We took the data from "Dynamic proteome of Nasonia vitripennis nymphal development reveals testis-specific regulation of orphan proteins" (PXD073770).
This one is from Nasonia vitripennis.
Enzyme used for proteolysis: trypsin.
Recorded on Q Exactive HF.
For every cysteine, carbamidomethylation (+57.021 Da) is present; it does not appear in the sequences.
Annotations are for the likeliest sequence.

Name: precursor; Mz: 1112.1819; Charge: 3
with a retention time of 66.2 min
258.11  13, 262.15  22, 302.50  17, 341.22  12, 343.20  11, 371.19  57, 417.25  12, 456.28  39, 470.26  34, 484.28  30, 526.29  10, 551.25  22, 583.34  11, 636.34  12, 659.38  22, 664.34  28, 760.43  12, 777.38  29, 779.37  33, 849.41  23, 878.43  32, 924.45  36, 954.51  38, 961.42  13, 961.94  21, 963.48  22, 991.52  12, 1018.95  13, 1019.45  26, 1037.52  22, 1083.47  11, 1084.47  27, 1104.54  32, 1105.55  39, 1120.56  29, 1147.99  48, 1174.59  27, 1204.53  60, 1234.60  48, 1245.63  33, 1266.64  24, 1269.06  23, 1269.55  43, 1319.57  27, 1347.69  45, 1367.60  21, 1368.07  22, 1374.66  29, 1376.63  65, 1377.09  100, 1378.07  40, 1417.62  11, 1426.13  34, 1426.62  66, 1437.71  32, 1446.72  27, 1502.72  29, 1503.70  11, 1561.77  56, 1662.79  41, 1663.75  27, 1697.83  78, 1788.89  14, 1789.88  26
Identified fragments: 262.15 is y2 +SR, 659.38 is y6, 760.43 is y7 +T, 954.51 is y9 +GH, 1174.59 is y11 +GY, 1245.63 is y12 +A, 1374.66 is y13 +E, 1502.72 is y15 +GA, 1662.79 is y16 +C, 961.42 is y18^2 +CV, 1018.95 is y19^2 +D, 1083.47 is y20^2 +E, 1147.99 is y21^2 +E, 1204.53 is y22^2 +I, 1269.06 is y23^2 +E, 1319.57 is y24^2 +T, 1376.63 is y25^2 +N, 1426.13 is y26^2 +V, 371.19 is b4, 484.28 is b5 +L, 583.34 is b6 +V, 1367.60 is y25-H2O^2, 1368.07 is y25-NH3^2, 1417.62 is y26-NH3^2, 343.20 is a4, 456.28 is a5, 258.11 is internal AEG, 1019.45 is y19^2 isotope, 1426.62 is y26^2 isotope
Sequence: IAEGLVNTEIEEDCVCGAEAGYGHTAQVVSR
How sure: confident
Molecular formula: C138H220N40O52S2 | Precursor mass error: -0.1 ppm | Share of listed intensity explained: 44% | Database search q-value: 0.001 | Measured neutral mass: 3333.524 Da | Order not shown by the fragments: I1-G4, C14-V15, G17-A18, G21-Y22, G23-H24, A26-V29, S30-R31